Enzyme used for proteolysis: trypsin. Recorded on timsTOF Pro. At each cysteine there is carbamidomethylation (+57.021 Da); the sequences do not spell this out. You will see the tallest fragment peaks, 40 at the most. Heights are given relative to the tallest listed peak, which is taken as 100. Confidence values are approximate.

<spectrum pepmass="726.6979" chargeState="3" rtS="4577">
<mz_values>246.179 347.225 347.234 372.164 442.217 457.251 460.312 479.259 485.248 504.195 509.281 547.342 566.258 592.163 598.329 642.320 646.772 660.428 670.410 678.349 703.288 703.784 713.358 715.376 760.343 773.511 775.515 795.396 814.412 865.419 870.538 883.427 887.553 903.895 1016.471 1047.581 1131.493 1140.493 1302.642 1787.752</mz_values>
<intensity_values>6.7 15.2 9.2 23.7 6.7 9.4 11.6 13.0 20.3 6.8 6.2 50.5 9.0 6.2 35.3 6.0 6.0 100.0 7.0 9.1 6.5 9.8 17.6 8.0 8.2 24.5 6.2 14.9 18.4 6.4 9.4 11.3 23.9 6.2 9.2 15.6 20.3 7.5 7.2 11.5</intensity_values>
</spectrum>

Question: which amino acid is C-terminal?
Lysine (K).

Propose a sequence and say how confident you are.
AYHLLDTSDDCNLLSITVK (confidence 0.99)

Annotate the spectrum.
660.428,y6
547.342,y5
598.329,b5
773.511,y7
887.553,y8
372.164,b3
485.248,b4
1131.493,b10
814.412,b7
713.358,b6
1047.581,y9
347.225,y3
479.259,int. HLLD
460.312,y4
883.427,b8-H2O
703.784,b12²⁺ 13C
457.251,a4
870.538,y8-NH3
1016.471,b9
566.258,b10²⁺
442.217,b8-H2O²⁺
246.179,y2
703.288,b12²⁺